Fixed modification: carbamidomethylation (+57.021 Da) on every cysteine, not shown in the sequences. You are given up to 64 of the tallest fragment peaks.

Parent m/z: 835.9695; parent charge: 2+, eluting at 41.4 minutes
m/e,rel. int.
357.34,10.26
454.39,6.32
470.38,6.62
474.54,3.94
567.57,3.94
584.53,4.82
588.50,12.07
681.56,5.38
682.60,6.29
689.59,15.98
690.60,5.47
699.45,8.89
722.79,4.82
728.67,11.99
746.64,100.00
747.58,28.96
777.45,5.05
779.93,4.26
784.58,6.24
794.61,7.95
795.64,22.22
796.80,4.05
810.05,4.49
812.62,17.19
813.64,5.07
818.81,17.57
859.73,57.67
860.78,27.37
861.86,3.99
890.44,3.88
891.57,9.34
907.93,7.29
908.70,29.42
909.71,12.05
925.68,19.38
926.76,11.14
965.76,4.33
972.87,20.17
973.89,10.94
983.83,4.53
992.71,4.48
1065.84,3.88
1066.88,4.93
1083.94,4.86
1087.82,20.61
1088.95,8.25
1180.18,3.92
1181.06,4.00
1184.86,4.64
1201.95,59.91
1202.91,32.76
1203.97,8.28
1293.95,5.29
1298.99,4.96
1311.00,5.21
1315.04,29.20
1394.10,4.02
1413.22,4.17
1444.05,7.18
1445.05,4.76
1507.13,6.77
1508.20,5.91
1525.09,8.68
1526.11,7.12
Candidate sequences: {"LNEINDLLGTNLTIK": 0.99}
Elemental formula: C73H127N19O25; Theoretical neutral mass: 1669.9251 Da; Matched intensity: 86%; Bond coverage: 12 of 14; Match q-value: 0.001; Protein: Phenylalanine--tRNA ligase beta subunit (pheT, Q6MT18); Residues: 411-425; Neutral mass: 1669.924 Da
Peak labels: y4 (474.54) | y5 (588.50) | y6 (689.59) | y7 (746.64) | y8 (859.73) | y9 (972.87) | y10 (1087.82) | y11 (1201.95) | y12 (1315.04) | y13 (1444.05) | y13++ (722.79) | b3 (357.34) | b4 (470.38) | b5 (584.53) | b6 (699.45) | b7 (812.62) | b8 (925.68) | b12 (1311.00) | b14 (1525.09) | y7-H2O (728.67) | y11-NH3 (1184.86) | b5-NH3 (567.57) | b6-H2O (681.56) | b6-NH3 (682.60) | b7-H2O (794.61) | b7-NH3 (795.64) | b8-NH3 (908.70) | b9-NH3 (965.76) | b10-H2O (1065.84) | b12-NH3 (1293.95) | b14-H2O (1507.13) | a7 (784.58) | y6 isotope (690.60) | y7 isotope (747.58) | b7-NH3 isotope (796.80) | b7 isotope (813.64) | y8 isotope (860.78) | b8-NH3 isotope (909.71) | b8 isotope (926.76) | y9 isotope (973.89) | y10 isotope (1088.95) | y11 isotope (1202.91) | y13 isotope (1445.05) | b14-H2O isotope (1508.20) | b14 isotope (1526.11)

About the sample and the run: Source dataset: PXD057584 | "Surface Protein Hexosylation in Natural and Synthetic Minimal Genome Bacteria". Species in the dataset: Mycoplasmoides genitalium G37 and Mycoplasma mycoides subsp. capri str. GM12. Sample details: strain: JCVI-Syn3A; material: membrane-enriched cell fraction; genotype: synthetic minimal genome; medium: SP4 medium with 3 mg/mL maltose; time: stationary phase; extract: trypsin/Lys-C digest, C18 cleanup. Peptides were produced with trypsin as the protease. Spectra from LTQ Orbitrap Velos Pro. Fragment m/z values are accurate only to about 0.5.